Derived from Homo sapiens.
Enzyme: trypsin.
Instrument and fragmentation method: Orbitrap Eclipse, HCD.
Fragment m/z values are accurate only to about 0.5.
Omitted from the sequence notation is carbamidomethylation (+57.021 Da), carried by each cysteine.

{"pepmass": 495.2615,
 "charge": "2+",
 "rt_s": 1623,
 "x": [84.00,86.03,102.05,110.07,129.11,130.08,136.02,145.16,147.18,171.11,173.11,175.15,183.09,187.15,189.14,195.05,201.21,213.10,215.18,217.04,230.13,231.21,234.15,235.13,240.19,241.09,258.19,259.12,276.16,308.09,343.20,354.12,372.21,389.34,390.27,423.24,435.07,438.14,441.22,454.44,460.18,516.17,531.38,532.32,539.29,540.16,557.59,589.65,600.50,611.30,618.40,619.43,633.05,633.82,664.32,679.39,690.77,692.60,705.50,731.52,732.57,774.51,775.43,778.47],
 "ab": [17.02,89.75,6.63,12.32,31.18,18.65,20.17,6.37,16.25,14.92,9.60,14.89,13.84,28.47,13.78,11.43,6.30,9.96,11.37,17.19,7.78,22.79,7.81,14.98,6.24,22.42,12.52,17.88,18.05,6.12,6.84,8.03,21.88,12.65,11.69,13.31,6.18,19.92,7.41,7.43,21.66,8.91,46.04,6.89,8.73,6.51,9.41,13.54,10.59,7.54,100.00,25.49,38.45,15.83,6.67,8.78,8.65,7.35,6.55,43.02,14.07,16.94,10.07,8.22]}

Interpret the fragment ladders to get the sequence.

Precursor m/z = 495.2615, charge = 2+, neutral mass = 988.508 Da.

y ladder from the C-terminus, baseline water + proton = 19.018:
y1 147.18: +128.16 = K/Q
y2 276.16: +128.98 = E
y3 389.34: +113.18 = L/I
y4 460.18: +70.84 = A
y5 531.38: +71.20 = A
y6 618.40: +87.02 = S
y7 731.52: +113.12 = L/I
From the last y ion to the whole peptide (MH+): 258.00 = maybe E + E

b series, read from the N-terminus, beginning at a proton (1.007):
b2 259.12: +258.11 = maybe E + E
b3 372.21: +113.09 = L/I

These steps get as far as <gap 258.11>LSAALE(K/Q), leaving the gaps open. Any L could be I.

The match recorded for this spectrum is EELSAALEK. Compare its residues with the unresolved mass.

The gap of 258.11 is EE, calculated 258.085.
The whole peptide comes to 988.508 Da, against 988.508 measured.

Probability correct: 0.99
Assigned peaks:
147.18	y1
276.16	y2
389.34	y3
460.18	y4
531.38	y5
618.40	y6
731.52	y7
259.12	b2
372.21	b3
129.11	y1-H2O
258.19	y2-H2O
241.09	b2-H2O
354.12	b3-H2O
441.22	b4-H2O
102.05	a1
86.03	immonium L/I
532.32	y5+i
619.43	y6+i
732.57	y7+i